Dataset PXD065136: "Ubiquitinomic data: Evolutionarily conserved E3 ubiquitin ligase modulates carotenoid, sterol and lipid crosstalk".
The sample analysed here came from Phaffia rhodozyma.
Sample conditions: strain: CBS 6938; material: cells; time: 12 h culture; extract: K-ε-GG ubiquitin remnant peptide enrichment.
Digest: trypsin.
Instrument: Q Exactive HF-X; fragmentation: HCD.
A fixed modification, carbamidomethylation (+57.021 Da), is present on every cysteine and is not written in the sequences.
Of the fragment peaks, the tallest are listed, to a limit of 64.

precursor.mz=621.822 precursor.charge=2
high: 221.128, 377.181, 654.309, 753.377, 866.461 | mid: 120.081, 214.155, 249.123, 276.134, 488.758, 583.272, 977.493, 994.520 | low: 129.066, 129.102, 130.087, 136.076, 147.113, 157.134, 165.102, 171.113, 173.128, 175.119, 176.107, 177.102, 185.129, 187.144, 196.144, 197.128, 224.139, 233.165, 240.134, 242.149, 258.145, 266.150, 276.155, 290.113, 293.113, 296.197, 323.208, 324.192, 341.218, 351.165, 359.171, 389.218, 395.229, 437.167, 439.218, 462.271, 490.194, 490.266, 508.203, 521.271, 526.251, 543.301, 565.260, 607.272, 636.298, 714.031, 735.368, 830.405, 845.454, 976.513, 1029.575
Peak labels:
ion	m/z
y1 +K	147.11
y2 +E	276.16
y3 +Y	439.22
y4 +S	526.25
y5 +G	583.27
y6 +A	654.31
y7 +V	753.38
y8 +I	866.46
y9 +Q	994.52
b2 +TF	249.12
b3 +Q	377.18
b4 +I	490.27
y1-H2O	129.10
y1-NH3	130.09
y2-H2O	258.15
y5-H2O	565.26
y6-H2O	636.30
y7-H2O	735.37
y9-H2O	976.51
y9-NH3	977.49
y9-H2O(2+)	488.76
b3-H2O	359.17
a2	221.13
a4	462.27
int AG	129.07
int VA	171.11
int QI-CO	214.16
int QI	242.15
int FQ	276.13
int YE	293.11
int QIV	341.22
int FQI	389.22
int GSYE	437.17
imm F	120.08
imm Y	136.08
Sequences that fit: {"TFQIVAGSYEK": "near certain, 99%"}
Monoisotopic mass: 1241.6292 Da
Explained intensity: 88%
Protein: WD40 repeat-containing protein (A0A0F7SQ34)
Protein positions: 144-154
Order not fixed by the main ion series: T1-F2